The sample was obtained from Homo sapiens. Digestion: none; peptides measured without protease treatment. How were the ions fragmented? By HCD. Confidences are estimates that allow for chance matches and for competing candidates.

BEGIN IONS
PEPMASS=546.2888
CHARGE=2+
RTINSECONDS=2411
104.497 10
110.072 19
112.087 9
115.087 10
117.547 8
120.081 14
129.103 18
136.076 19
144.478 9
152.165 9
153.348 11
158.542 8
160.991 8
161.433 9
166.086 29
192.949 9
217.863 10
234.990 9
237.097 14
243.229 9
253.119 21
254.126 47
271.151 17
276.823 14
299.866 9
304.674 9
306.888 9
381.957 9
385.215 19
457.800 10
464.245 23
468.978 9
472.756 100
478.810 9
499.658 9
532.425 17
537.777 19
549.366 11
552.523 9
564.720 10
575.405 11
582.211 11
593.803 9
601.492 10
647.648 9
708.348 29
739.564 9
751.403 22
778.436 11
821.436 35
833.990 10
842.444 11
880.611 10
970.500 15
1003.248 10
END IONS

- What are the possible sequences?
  {"NRLNNRASF": "probable"}

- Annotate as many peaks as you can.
  254.13,b(2)-NH3
821.44,y(7)
708.35,y(6)
166.09,y(1)
751.40,b(6)-NH3
253.12,y(2)
537.78,p-NH3++
271.15,b(2)
120.08,imm F
112.09,imm R-NH3

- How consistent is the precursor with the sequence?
  Calculated m/z 546.2889 implies an error of -0.1 ppm.

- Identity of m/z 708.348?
  The annotation at m/z 708.348 is y(6), which stands for the last 6 residues (NNRASF), charge 1+.